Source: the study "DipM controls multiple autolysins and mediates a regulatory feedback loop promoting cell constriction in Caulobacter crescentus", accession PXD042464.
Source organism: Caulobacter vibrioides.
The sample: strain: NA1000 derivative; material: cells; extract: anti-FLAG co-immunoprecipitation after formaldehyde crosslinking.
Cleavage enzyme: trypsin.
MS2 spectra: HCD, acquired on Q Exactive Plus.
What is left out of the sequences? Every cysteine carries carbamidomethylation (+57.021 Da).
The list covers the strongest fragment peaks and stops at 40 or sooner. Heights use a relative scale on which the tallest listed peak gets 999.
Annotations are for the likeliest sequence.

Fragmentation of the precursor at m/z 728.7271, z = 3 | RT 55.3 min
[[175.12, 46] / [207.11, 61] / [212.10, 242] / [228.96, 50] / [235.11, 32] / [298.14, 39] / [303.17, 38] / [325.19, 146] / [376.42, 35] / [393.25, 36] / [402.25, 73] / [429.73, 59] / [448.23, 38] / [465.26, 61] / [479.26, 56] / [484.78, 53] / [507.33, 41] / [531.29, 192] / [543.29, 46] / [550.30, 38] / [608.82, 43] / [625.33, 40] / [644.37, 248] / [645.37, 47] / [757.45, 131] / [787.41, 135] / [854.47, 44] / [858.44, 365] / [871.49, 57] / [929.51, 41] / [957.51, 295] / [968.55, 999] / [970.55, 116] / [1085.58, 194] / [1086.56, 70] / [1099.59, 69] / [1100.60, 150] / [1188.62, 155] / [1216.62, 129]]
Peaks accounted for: 175.12 = y1, 303.17 = y2, 402.25 = y3, 531.29 = y4, 644.37 = y5, 757.45 = y6, 871.49 = y7, 968.55 = y8, 484.78 = y8^2, 1099.59 = y9, 550.30 = y9^2, 235.11 = b2, 448.23 = b4, 787.41 = b7, 858.44 = b8, 429.73 = b8^2, 957.51 = b9, 479.26 = b9^2, 1085.58 = b10, 543.29 = b10^2, 1216.62 = b11, 608.82 = b11^2, 854.47 = y7-17, 207.11 = a2, 929.51 = a9, 1188.62 = a11, 212.10 = int(PN), 298.14 = int(PEA), 325.19 = int(PNL)
Candidate: SFGRIPEAVQMPNLIEVQR
Match probability: 0.99
Bond coverage: 14 of 18; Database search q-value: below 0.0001